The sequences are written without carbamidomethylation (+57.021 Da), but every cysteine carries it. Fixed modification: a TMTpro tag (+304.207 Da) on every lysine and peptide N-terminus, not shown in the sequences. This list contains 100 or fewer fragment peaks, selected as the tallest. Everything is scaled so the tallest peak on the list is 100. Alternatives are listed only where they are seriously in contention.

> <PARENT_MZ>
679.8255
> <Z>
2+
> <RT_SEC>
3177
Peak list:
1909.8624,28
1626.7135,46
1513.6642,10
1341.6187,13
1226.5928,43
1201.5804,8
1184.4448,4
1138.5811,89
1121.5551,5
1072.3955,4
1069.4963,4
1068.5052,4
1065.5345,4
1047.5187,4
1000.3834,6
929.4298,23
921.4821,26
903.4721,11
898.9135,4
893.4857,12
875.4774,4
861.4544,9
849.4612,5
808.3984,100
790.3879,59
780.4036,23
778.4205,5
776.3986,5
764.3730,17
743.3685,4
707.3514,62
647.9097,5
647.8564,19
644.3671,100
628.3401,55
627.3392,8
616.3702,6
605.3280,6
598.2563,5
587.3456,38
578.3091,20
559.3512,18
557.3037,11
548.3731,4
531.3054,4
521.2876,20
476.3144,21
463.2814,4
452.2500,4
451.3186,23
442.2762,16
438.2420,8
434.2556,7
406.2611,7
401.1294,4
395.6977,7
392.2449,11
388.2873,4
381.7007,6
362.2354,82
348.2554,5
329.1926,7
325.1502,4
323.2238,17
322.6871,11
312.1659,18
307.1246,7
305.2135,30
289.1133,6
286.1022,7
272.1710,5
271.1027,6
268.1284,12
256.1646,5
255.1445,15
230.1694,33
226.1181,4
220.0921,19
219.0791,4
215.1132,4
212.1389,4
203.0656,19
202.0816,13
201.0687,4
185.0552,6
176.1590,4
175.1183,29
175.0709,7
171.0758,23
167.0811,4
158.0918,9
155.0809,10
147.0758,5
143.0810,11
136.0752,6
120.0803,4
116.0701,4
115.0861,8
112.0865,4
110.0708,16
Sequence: SEGETIMSSN [99%]
Formula: C48[13C]7H92N12[15N]2O23S | Intensity explained: 31% | Backbone bonds with an ion: 9 of 9 | Protein's organism: Mus musculus | Precursor neutral mass: 1357.636 Da | Specificity: one end was not made by the enzyme
Assigned peaks: 202.0816 y2-H2O | 203.0656 y2-NH3 | 220.0921 y2 | 289.1133 y3-H2O | 305.2135 intact tag | 307.1246 y3 | 392.2449 b1 | 521.2876 b2 | 578.3091 b3 | 707.3514 b4 | 780.4036 a5 | 790.3879 b5-H2O | 808.3984 b5 | 893.4857 a6 | 903.4721 b6-H2O | 921.4821 b6 | 1226.5928 b9

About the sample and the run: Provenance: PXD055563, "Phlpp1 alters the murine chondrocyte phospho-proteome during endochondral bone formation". The sample analysed here came from Mus musculus. Sample conditions: material: chondrocytes; extract: total protein (unenriched); fraction: 10. Protease for the digest: trypsin. Data acquired on Orbitrap Fusion Lumos.